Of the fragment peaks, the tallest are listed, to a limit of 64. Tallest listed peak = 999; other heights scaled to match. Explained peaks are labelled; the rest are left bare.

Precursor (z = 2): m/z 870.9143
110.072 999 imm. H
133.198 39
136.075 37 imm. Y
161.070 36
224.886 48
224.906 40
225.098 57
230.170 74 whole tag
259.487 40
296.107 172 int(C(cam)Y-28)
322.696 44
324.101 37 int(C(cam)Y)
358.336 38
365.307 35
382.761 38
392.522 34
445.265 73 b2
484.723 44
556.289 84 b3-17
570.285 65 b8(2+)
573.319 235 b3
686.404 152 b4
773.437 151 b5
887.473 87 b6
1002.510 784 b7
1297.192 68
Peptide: (tmt)-SQQLSNDHIC(cam)YF
P(correct): 0.99
Chemical formula: C73[13C]4H114N19[15N]O24S; Precursor error: +0.0 ppm; Intensity explained: 84%; Backbone bonds with an ion: 7 of 11; Protein match: Mitogen-activated protein kinase 3 (MAPK3, P27361); Protein positions: 135-146; Measured neutral mass: 1739.814 Da; Order not shown by the fragments: S1-Q2, I9-F12

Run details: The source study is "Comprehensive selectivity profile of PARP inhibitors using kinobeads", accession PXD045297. Sample: Homo sapiens. Sample conditions: material: lysate mix of HEK293, K-562, HepG2 cells and placenta; method: kinobeads pull-down, TMT labelled. Proteins were cut into peptides with trypsin.